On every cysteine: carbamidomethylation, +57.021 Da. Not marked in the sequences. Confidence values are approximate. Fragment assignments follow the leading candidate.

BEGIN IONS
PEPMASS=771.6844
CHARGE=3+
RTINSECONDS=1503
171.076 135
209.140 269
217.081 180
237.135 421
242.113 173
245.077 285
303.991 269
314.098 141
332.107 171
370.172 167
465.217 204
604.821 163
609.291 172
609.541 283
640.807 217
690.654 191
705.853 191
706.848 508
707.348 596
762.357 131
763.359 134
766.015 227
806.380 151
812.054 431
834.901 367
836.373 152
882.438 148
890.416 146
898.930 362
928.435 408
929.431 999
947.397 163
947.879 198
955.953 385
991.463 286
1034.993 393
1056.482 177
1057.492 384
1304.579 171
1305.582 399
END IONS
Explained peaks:
217.081  a2+
245.077  b2+
314.098  b3-H2O+
332.107  b3+
604.821  y11++
705.853  y13++
766.015  p-NH3+++
834.901  y15++
882.438  y8+
890.416  y16-NH3++
898.930  y16++
955.953  y17++
991.463  y18++
1034.993  y19++
Peptide matches: {"DESANQEESDARVPAHSESVR": "strong, 90%"}
Molecular formula: C91H145N31O40; Calculated mass: 2312.0265 Da; Mass error: +2.1 ppm; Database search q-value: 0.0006; Protein match: Vasodilator-stimulated phosphoprotein (VASP, Q2TA49); Residues: 290-310; Protein's organism: Bos taurus

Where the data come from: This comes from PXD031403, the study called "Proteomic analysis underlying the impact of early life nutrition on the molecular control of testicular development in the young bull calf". Source species: Bos taurus. The sample: material: testes parenchyma. The proteins underwent trypsin digestion. Data were collected with HCD fragmentation on Q Exactive.